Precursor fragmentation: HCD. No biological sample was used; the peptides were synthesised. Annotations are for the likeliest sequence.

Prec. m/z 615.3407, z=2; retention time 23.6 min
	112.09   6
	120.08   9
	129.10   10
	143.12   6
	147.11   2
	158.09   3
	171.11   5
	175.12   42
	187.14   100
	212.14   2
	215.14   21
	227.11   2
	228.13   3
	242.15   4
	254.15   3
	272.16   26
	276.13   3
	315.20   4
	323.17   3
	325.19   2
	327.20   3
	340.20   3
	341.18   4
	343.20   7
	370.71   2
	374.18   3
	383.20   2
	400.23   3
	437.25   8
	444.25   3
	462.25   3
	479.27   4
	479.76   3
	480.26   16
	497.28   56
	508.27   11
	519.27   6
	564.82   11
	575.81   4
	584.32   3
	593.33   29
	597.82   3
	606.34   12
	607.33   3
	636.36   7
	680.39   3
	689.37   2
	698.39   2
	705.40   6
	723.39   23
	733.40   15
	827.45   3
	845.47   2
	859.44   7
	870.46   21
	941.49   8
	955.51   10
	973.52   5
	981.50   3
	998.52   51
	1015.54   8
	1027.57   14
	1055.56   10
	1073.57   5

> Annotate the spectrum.
- y1 +R, 175.12
- y3 +PQ, 400.23
- y4 +P, 497.28
- y5(2+) +R, 327.20
- y6(2+) +S, 370.71
- y7(2+) +F, 444.25
- y8(2+) +A, 479.76
- y9 +G, 1015.54
- y9(2+), 508.27
- y10(2+) +L, 564.82
- b2 +TL, 215.14
- b3 +G, 272.16
- b4 +A, 343.20
- b7 +FSR, 733.40
- b10 +PPQ, 1055.56
- y1-NH3, 158.09
- y3-NH3, 383.20
- y4-H2O, 479.27
- y4-NH3, 480.26
- y5-NH3, 636.36
- y6-NH3, 723.39
- y7-NH3, 870.46
- y8-NH3, 941.49
- y9-NH3, 998.52
- b3-H2O, 254.15
- b4-H2O, 325.19
- a2, 187.14
- a4, 315.20
- a7, 705.40
- a10, 1027.57
- prec-H2O(2+), 606.34
- int LG-CO, 143.12
- int LG, 171.11
- int LGA, 242.15
- int GAF, 276.13
- int PPQ, 323.17
- int AFSR, 462.25
- imm. R-NH3, 112.09
- imm. F, 120.08

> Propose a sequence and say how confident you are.
TLGAFSRPPQR
Probability correct: 0.99